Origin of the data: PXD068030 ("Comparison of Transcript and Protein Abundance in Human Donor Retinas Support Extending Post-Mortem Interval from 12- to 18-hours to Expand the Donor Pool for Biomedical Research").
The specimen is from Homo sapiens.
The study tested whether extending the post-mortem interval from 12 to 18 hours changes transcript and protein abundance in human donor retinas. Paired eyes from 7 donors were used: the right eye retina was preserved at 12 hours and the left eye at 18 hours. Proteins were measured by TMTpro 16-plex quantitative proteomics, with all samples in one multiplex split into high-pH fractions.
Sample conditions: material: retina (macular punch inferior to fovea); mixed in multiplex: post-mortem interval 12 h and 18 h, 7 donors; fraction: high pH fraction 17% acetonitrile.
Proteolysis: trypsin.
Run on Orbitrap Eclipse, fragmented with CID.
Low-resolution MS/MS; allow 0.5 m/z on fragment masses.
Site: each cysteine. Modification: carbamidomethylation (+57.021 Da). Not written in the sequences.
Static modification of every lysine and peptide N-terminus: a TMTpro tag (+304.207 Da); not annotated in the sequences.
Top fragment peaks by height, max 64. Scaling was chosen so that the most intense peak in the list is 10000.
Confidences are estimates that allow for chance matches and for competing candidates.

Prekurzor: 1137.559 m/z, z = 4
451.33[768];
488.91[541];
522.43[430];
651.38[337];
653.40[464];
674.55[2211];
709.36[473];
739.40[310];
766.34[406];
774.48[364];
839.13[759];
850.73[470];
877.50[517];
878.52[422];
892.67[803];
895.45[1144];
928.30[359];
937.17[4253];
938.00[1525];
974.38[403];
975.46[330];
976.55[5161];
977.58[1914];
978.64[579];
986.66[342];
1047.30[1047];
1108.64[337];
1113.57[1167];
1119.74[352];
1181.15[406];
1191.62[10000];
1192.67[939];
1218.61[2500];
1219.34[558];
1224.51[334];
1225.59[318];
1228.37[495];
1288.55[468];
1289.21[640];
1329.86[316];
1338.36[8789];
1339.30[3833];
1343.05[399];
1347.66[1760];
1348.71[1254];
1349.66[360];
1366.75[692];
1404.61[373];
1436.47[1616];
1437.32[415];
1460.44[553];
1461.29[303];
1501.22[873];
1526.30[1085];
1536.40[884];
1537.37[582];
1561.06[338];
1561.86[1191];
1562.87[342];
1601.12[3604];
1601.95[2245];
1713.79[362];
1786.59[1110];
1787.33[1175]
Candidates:
* STSEPAVPPEEAEPHTEPEEQVPVEAEPQNIEDEAK (0.99)
Theoretical neutral mass: 4546.2008 Da; Share of listed intensity explained: 64%; Species: Homo sapiens
Ion assignments:
y29+++: 1191.62
b22++: 1338.36
b7: 976.55
y14++: 937.17
b27++: 1601.12
y9++: 674.55
b7 iso1: 977.58
y9: 1347.66
b24++: 1436.47
y9 iso1: 1348.71
y5: 895.45
y29++: 1786.59
b17++: 1047.30
b26++: 1536.40
y1: 451.33
y12++: 839.13
y23++: 1460.44
y19++: 1228.37
b4: 709.36
b21++: 1288.55
y2: 522.43
y4: 766.34
y21++: 1343.05
y11++: 774.48
y15++: 986.66
y3: 651.38